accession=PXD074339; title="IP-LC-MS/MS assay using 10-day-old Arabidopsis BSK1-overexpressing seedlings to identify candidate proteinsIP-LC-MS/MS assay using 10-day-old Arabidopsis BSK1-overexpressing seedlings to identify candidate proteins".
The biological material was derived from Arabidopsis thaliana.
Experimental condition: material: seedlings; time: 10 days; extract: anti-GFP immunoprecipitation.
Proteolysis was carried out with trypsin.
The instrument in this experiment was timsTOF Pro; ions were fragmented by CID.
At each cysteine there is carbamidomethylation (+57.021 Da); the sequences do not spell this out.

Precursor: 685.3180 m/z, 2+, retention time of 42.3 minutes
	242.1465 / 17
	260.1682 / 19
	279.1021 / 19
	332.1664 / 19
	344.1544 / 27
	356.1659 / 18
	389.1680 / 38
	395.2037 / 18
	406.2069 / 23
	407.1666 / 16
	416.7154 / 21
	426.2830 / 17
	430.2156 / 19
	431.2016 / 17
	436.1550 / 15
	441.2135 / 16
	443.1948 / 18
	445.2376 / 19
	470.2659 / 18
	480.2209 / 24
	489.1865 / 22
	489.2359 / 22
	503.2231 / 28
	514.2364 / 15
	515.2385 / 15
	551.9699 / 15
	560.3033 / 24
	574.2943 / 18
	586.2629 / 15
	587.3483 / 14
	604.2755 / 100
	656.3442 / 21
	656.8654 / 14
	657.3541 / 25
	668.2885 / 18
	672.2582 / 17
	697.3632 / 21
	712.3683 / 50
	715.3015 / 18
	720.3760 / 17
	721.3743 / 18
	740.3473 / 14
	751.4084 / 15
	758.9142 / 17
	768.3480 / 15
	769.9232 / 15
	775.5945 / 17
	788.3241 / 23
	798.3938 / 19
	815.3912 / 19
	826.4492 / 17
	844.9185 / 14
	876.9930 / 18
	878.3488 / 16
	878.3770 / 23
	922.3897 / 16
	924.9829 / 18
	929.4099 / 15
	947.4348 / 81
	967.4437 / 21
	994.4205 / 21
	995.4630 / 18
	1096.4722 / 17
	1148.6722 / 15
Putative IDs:
1. AGTNPYEVDYQI (confidence 90%)
Explained intensity: 14%
Backbone bonds with an ion: 3 of 11
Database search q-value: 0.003
Observed mass: 1368.621 Da
Residues whose order the peaks leave open: A1-N4, E7-I12
Ion assignments: 344.15 b4, 441.21 b5, 586.26 b6-H2O, 604.28 b6, 715.30 b7-H2O, 929.41 y7